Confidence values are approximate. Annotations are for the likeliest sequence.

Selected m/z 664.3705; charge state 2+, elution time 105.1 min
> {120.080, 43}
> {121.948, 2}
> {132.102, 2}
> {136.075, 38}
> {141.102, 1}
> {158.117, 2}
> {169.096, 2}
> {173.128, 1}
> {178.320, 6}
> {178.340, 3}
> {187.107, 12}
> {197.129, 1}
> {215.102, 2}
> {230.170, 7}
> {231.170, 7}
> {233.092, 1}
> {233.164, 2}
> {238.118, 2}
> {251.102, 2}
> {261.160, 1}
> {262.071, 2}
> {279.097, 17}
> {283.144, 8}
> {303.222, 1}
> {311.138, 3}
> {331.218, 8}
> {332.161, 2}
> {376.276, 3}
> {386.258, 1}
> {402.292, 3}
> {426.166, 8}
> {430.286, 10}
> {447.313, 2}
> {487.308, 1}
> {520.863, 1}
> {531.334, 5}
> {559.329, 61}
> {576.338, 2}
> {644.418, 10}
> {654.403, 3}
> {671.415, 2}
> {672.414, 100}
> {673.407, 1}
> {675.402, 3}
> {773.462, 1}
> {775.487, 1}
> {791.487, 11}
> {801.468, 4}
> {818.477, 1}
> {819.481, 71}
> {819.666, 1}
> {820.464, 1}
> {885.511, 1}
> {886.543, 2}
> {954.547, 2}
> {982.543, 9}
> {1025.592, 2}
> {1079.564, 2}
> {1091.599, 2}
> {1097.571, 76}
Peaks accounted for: y1 +L at 132.10 | y2 +V at 231.17 | b1 +[TMT6plex]-T at 331.22 | b2 +V at 430.29 | b3 +E at 559.33 | b4 +L at 672.41 | b5 +F at 819.48 | b6 +Y at 982.54 | b7 +D at 1097.57 | b4-H2O at 654.40 | b5-H2O at 801.47 | b7-H2O at 1079.56 | a1 at 303.22 | a2 at 402.29 | a3 at 531.33 | a4 at 644.42 | a5 at 791.49 | a6 at 954.55 | int(DV-CO) at 187.11 | int(DV) at 215.10 | int(LF-CO) at 233.16 | int(YD-CO) at 251.10 | int(LF) at 261.16 | int(YD) at 279.10 | int(FY-CO) at 283.14 | int(FY) at 311.14 | int(FYD) at 426.17 | F immonium at 120.08 | Y immonium at 136.08 | tag ion at 230.17
Peptide candidates: {"[TMT6plex]-TVELFYDVL": "high, 99%"}
Molecular formula: C61[13C]4H99N10[15N]O18
Calculated monoisotopic mass: 1326.7274 Da
Share of listed intensity explained: 91%
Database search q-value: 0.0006
Protein match: Glutathione S-transferase kappa 1 (GSTK1, Q9Y2Q3)
Residues: 7-15
Protein's organism: Homo sapiens
Specificity: one end was not made by the enzyme
Residues the ladder does not order: none

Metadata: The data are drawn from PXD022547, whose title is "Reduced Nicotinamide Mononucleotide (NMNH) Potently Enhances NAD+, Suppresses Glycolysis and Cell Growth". Organism of origin: Homo sapiens. Conditions of this sample: material: cultured cells. Proteolysis was carried out with trypsin. The instrument in this experiment was Orbitrap Fusion Lumos; ions were fragmented by HCD.